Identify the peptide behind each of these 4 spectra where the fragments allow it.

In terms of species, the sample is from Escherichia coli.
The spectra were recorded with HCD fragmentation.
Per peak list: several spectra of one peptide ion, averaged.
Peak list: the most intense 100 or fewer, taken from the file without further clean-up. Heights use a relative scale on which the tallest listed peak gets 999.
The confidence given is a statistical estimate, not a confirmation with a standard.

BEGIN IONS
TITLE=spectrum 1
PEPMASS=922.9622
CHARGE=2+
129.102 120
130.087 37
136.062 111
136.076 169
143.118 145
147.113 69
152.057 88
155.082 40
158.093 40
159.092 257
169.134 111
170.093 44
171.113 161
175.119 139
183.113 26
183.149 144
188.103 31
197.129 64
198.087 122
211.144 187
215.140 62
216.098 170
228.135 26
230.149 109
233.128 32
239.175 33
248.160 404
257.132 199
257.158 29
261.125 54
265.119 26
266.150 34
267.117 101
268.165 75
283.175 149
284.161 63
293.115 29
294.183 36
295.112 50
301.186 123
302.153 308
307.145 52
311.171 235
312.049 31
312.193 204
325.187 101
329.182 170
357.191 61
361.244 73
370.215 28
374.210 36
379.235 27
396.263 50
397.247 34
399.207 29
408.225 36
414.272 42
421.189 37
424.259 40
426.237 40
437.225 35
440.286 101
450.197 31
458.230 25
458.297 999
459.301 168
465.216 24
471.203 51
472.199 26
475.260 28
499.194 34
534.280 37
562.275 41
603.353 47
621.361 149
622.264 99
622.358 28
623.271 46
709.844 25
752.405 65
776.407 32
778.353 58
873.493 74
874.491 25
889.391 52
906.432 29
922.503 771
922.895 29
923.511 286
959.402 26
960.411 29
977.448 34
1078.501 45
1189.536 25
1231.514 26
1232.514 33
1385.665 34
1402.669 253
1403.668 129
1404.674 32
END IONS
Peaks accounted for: 147.113 = y1 | 307.145 = y2 | 421.189 = y3 | 622.264 = y5 | 778.353 = y7 | 977.448 = y9 | 1078.501 = y10 | 216.098 = b3 | 329.182 = b4 | 129.102 = y1-H2O | 130.087 = y1-NH3 | 889.391 = y8-NH3 | 960.411 = y9-NH3 | 1189.536 = y11-H2O | 1385.665 = y13-H2O | 198.087 = b3-H2O | 311.171 = b4-H2O | 424.259 = b5-H2O | 188.103 = a3 | 301.186 = a4 | 623.271 = y5 13C
Putative peptide: GGTLIPVQ(deam)TAQGVSNNC(cam)K
Estimated confidence: firm, 99%
Other possibilities: none
PTMs: deamidation on Q8 and carbamidomethylation on C17 | Matched intensity: 17% | Organism: Escherichia coli | Order not fixed by the main ion series: G1-T3, I5-Q8, A10-Q11, G12-V13, S14-N15

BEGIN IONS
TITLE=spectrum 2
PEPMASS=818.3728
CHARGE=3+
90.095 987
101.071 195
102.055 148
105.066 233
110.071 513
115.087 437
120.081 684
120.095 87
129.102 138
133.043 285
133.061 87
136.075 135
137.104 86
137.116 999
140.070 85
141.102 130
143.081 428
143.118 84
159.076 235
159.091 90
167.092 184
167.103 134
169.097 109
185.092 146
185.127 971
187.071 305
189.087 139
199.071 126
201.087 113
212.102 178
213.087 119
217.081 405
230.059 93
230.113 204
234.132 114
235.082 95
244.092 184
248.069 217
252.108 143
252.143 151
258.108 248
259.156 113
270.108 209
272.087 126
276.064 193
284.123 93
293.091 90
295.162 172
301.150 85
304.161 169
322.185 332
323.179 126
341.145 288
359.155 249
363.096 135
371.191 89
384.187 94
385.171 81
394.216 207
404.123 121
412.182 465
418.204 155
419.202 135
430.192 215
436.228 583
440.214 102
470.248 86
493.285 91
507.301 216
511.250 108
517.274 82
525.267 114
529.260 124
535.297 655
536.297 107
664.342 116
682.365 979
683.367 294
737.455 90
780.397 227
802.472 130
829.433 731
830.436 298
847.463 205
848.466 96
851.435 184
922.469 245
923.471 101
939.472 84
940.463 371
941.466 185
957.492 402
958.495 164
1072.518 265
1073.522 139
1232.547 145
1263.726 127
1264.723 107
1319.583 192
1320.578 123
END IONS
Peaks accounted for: 143.081 = b2 | 230.113 = b3 | 359.155 = b4 | 430.192 = b5 | 529.260 = b6 | 212.102 = b3-H2O | 341.145 = b4-H2O | 412.182 = b5-H2O | 511.250 = b6-H2O | 115.087 = a2 | 101.071 = imm Q | 102.055 = imm E | 110.071 = imm H | 120.081 = imm F
Putative peptide: AASEAVK(cm)DAALSC(cm)DQFFVNHR(cm)
Estimated confidence: good, 90%
Other possibilities: none
PTMs: carboxymethylation on K7, carboxymethylation on C13 and carboxymethylation on R21 | Matched intensity: 19% | Organism: Escherichia coli | Order not fixed by the main ion series: K7-R21

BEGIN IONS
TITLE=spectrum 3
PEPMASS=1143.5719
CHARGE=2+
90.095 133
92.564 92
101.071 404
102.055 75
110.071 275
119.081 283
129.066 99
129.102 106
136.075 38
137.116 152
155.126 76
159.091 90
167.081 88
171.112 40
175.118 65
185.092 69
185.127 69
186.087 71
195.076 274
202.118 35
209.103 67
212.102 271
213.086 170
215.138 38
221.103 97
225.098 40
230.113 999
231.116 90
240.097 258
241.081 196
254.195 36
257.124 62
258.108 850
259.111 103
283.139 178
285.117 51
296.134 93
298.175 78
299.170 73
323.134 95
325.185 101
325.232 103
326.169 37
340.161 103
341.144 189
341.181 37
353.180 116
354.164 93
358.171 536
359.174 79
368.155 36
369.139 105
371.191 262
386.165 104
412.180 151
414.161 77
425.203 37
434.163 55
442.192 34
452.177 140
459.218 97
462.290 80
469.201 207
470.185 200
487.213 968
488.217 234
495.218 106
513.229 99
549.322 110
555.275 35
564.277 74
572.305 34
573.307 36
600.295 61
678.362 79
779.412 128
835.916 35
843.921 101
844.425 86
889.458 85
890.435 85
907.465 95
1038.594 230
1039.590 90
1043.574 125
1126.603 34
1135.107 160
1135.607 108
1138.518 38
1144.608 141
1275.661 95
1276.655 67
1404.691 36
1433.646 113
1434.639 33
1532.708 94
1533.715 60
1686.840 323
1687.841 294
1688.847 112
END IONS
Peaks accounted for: 155.126 = y1 | 254.195 = y2 | 325.232 = y3 | 462.290 = y4 | 549.322 = y5 | 678.362 = y6 | 779.412 = y7 | 907.465 = y8 | 1043.574 = y9 | 1275.661 = y11 | 1686.840 = y15 | 843.921 = y15 2+ | 230.113 = b2 | 358.171 = b3 | 487.213 = b4 | 600.295 = b5 | 137.116 = y1-H2O | 889.458 = y8-H2O | 890.435 = y8-NH3 | 212.102 = b2-H2O | 213.086 = b2-NH3 | 340.161 = b3-H2O | 341.144 = b3-NH3 | 469.201 = b4-H2O | 470.185 = b4-NH3 | 202.118 = a2 | 459.218 = a4 | 572.305 = a5 | 171.112 = internal AV | 186.087 = internal NA | 209.103 = internal HA | 225.098 = internal SH | 240.097 = internal QE-H2O | 257.124 = internal QQ | 258.108 = internal QE | 283.139 = internal PNA | 296.134 = internal SHA | 325.185 = internal IPN | 353.180 = internal QEI-H2O | 368.155 = internal QQE-H2O | 371.191 = internal QEI | 386.165 = internal QQE | 412.180 = internal PNAE | 513.229 = internal PNAET | 101.071 = imm Q | 102.055 = imm E | 110.071 = imm H | 231.116 = b2 13C | 259.111 = internal QE 13C | 359.174 = b3 13C | 488.217 = b4 13C | 844.425 = y15 2+ 13C | 1276.655 = y11 13C | 1687.841 = y15 13C | 1688.847 = y15 13C2
Putative peptide: TQQEIPNAETMK(+8)QTESHAVK(+8)
Estimated confidence: firm, 99%
Other possibilities: none
PTMs: a heavy SILAC label on K12 and a heavy SILAC label on K20 | Matched intensity: 71% | Organism: Escherichia coli | Order not fixed by the main ion series: T1-Q2, P6-E9, T10-M11

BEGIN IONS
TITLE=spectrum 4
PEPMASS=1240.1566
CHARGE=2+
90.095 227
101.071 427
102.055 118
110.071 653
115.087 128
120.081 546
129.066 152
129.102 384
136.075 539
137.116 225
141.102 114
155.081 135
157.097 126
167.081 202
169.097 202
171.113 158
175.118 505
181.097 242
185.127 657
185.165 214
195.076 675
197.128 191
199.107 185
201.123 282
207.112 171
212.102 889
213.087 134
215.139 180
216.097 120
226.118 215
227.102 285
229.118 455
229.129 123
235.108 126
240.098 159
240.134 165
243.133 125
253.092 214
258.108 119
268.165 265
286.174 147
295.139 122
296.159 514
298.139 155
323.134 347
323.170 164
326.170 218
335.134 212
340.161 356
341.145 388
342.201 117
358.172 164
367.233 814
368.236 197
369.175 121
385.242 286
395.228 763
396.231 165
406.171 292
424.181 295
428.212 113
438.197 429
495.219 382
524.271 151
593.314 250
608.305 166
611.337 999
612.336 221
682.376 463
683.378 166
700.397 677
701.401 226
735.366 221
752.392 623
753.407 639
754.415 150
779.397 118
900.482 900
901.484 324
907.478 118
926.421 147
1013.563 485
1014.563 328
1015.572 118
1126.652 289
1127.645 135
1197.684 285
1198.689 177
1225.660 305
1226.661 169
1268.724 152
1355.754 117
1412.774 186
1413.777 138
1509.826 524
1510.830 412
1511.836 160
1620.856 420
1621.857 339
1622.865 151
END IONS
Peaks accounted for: 185.127 = y1 | 395.228 = y4-NH3 | 907.478 = y16-H2O 2+ | 212.102 = b2-H2O | 213.087 = b2-NH3 | 369.175 = b4-NH3 | 101.071 = a1 | 136.075 = imm Y | 396.231 = y4-NH3 13C
Putative peptide: QTGVYVQDQAQWDK(+8)VLVTLGGR(+10)
Estimated confidence: tentative, 60%
Other possibilities: none